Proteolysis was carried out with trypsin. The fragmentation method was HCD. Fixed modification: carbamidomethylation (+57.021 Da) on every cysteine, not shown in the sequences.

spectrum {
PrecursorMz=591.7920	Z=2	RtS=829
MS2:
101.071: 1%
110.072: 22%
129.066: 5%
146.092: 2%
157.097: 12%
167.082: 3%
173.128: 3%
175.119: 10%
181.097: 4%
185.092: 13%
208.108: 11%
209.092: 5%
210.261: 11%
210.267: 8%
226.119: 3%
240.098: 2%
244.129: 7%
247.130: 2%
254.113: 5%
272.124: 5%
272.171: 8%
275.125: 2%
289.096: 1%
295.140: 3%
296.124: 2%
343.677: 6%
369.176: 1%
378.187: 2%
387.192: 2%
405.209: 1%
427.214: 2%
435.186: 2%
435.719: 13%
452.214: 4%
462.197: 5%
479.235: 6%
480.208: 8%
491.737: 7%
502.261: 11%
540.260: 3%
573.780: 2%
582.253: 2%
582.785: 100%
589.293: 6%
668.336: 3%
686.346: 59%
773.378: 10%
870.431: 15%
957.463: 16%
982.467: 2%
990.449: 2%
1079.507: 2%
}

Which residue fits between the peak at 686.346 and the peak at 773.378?
The match is serine (S): gap 87.032, residue mass 87.032.

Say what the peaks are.
175.119 y1 +R
405.209 y3 +TE
502.261 y4 +P
589.293 y5 +S
686.346 y6 +P
343.677 y6++
773.378 y7 +S
387.192 y7++
870.431 y8 +P
435.719 y8++
957.463 y9 +S
479.235 y9++
226.119 b2 +QP
668.336 y6-H2O
378.187 y7-H2O++
208.108 b2-H2O
209.092 b2-NH3
295.140 b3-H2O
296.124 b3-NH3
480.208 b5-NH3
990.449 b10-H2O
101.071 a1
582.785 precursor-H2O++
157.097 int(PS-CO)
167.082 int(PS-H2O)
185.092 int(PS)
254.113 int(SPS-H2O)
272.124 int(SPS)
369.176 int(PSPS)

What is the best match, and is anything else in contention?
{"QPSPSPSPTER": 0.99}